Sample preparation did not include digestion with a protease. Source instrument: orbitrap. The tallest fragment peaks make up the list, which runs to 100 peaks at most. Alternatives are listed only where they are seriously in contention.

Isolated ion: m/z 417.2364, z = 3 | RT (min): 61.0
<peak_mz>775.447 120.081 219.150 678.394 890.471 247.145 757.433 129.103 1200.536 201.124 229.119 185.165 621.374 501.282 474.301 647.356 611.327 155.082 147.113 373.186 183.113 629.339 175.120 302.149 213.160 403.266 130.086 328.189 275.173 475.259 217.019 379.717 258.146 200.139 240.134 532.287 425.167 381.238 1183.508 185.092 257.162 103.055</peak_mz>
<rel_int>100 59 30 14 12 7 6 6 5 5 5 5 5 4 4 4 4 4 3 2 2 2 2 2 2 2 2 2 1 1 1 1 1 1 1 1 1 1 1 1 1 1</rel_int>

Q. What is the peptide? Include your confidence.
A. FVIDPGFAKQK [0.99]

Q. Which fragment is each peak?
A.
120.081 imm(F)
129.103 y1-H2O
130.086 y1-NH3
147.113 y1
155.082 int(PG)
185.165 int(VI-CO)
200.139 int(AK)
201.124 int(ID-CO)
213.160 int(VI)
219.150 a2
229.119 int(ID)
247.145 b2
257.162 y2-H2O
258.146 y2-NH3
275.173 y2
302.149 int(PGF)
328.189 int(VID)
373.186 int(PGFA)
379.717 y7-NH3²⁺
403.266 y3
474.301 y4
475.259 b4
501.282 int(PGFAK)
621.374 y5
629.339 int(PGFAKQ)
678.394 y6
775.447 y7
890.471 y8

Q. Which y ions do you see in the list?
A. y1, y2, y3, y4, y5, y6, y7 and y8.

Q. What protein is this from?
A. ATP-dependent RNA helicase DHX15 (DHX15, O43143), residues 435 to 445.

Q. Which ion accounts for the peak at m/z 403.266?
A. The peak at m/z 403.266 is assigned to y3, which represents the last 3 residues (KQK), charge 1+.